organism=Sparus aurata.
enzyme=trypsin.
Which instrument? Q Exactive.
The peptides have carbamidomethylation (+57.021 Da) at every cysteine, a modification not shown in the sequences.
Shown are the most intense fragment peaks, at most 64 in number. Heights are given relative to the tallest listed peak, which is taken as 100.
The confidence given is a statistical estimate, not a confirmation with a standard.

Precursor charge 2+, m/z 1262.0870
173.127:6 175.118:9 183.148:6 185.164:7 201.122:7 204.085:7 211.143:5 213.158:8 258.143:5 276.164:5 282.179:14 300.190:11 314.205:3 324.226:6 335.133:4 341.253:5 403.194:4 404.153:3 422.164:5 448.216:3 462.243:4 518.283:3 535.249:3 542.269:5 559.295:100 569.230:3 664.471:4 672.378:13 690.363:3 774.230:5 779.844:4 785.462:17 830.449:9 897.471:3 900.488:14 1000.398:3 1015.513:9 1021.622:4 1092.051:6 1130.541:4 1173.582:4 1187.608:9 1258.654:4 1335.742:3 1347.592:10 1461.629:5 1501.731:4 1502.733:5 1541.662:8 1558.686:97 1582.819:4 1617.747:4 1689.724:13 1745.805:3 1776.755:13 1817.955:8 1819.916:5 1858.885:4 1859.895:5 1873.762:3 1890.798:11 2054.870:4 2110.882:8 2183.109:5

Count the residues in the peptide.
The peptide has 22 residues.

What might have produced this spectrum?
IVSIGYNSMPNGCDDDLLPWTR 99%

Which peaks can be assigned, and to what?
173.127 SI-CO internal | 175.118 y1 | 183.148 LP-CO internal | 185.164 a2 | 201.122 SI internal | 211.143 LP internal | 213.158 b2 | 258.143 SIG internal | 276.164 y2 | 282.179 b3-H2O | 300.190 b3 | 324.226 LLP internal | 335.133 GYN internal | 422.164 GYNS internal | 448.216 IGYN internal | 462.243 y3 | 542.269 y4-NH3 | 559.295 y4 | 672.378 y5 | 779.844 y13^2+ | 785.462 y6 | 900.488 y7 | 1015.513 y8 | 1130.541 y9 | 1347.592 y11 | 1461.629 y12 | 1541.662 y13-NH3 | 1558.686 y13 | 1689.724 y14 | 1776.755 y15 | 1873.762 y16-NH3 | 1890.798 y16 | 2110.882 y18

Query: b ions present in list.
b2 and b3.

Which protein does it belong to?
Deoxycytidylate deaminase (A0A671VX37), residues 49 to 70.